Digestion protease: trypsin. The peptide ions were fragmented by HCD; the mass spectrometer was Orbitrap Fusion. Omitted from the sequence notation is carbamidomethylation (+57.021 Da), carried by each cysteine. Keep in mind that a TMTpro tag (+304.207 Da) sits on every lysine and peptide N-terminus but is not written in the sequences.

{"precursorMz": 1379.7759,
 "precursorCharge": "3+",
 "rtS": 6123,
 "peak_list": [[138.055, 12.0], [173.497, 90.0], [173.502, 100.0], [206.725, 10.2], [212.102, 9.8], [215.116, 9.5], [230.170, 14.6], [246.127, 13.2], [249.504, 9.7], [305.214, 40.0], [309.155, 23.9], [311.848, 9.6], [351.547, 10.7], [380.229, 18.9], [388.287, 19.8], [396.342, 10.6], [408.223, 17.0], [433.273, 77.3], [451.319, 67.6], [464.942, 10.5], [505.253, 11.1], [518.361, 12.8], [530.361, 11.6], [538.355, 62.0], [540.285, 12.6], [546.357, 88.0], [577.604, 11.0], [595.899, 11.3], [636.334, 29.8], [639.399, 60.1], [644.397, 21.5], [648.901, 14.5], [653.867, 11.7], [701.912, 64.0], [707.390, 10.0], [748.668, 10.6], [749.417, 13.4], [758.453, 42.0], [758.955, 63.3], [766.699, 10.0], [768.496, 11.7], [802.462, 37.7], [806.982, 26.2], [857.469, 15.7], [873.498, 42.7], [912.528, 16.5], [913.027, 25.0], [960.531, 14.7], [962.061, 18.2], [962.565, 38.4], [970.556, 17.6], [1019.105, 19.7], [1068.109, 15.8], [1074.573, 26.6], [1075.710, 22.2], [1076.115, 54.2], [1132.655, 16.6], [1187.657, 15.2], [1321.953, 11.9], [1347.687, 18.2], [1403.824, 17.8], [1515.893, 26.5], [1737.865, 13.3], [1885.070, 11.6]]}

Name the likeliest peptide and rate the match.
QIPKPDDLPPNVLDLIVNSICINSAYTSK
Estimated probability: 0.99

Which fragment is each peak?
212.102 → int. PN
305.214 → intact tag
309.155 → int. PPN
408.223 → int. PPNV
433.273 → b1
451.319 → y1
518.361 → a2
530.361 → int. PK
538.355 → y2
546.357 → b2
636.334 → int. PPNVLD
639.399 → y3
644.397 → b6++
701.912 → b7++
758.453 → b8++
758.955 → b8++ isotope
802.462 → y4
806.982 → b9++
857.469 → int. PKPDD
873.498 → y5
912.528 → b11++
913.027 → b11++ isotope
960.531 → y6
962.061 → b12++
962.565 → b12++ isotope
970.556 → int. PKPDDL
1074.573 → y7
1075.710 → b4
1076.115 → b14++
1132.655 → b15++
1187.657 → y8
1347.687 → y9
1515.893 → b8

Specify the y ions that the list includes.
y1, y2, y3, y4, y5, y6, y7, y8 and y9.

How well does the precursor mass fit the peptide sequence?
Against the calculated m/z of 1379.7744, the error is +1.1 ppm.